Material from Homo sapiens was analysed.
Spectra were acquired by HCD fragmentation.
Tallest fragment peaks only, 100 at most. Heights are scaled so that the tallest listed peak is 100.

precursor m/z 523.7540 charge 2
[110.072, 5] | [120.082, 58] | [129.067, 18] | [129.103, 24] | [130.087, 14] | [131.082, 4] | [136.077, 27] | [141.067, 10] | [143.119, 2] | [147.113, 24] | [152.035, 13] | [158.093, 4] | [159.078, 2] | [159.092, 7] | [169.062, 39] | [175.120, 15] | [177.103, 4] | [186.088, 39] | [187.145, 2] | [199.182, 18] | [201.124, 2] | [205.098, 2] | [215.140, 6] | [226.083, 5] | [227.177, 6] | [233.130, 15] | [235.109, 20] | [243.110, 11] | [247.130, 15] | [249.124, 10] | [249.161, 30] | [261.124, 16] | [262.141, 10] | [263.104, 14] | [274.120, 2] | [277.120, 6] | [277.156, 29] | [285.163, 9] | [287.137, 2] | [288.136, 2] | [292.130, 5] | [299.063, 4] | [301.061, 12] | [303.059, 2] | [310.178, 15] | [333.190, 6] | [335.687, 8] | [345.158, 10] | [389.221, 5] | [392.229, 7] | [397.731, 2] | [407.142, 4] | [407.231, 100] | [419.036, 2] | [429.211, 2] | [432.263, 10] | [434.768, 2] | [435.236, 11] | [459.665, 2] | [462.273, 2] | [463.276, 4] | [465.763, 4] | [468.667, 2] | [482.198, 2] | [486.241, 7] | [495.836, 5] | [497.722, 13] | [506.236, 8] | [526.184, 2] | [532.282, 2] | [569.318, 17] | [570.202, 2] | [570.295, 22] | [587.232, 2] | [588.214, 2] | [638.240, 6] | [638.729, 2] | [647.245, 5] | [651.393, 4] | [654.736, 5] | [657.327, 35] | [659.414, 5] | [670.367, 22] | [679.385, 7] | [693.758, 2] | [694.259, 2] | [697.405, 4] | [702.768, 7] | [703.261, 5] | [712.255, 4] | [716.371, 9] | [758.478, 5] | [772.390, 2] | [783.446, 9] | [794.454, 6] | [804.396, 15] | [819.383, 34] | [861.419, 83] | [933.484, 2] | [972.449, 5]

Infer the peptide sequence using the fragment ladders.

The precursor at m/z 523.7540 with charge 2+ has a neutral mass of 1045.493 Da.

y series | from C-terminus | start H2O + H+ (19.018):
y1 147.113: +128.095 = K
y2 310.178: +163.065 = Y
y3 407.231: +97.053 = P
y4 570.295: +163.064 = Y
y5 657.327: +87.032 = S
y6 804.396: +147.069 = F
y7 861.419: +57.023 = G
Taking the last y ion from MH+ leaves 185.08 = a gap consistent with A + N, or G + Q

Start at 1.007 (a proton) and follow the b series from the N-terminus:
b2 186.088: +185.081 = a gap consistent with A + N, or G + Q
b3 243.110: +57.022 = G

These singly charged ions give only part of the sequence: [185.081]GFSYPYK.

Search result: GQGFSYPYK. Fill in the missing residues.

- GQ: calculated 185.080, observed 185.081
Peptide mass: 1045.487 Da (calculated).

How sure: 0.99
Annotation:
mz,ion
147.113,y1
310.178,y2
407.231,y3
570.295,y4
657.327,y5
804.396,y6
861.419,y7
186.088,b2
243.110,b3
129.103,y1-H2O
130.087,y1-NH3
389.221,y3-H2O
972.449,y8-NH3
486.241,y8-H2O++
169.062,b2-NH3
226.083,b3-NH3
158.093,a2
177.103,int GF-CO
205.098,int GF
233.130,int YP-CO
235.109,int FS
261.124,int YP
274.120,int GFS-H2O
292.130,int GFS
120.082,imm F
136.077,imm Y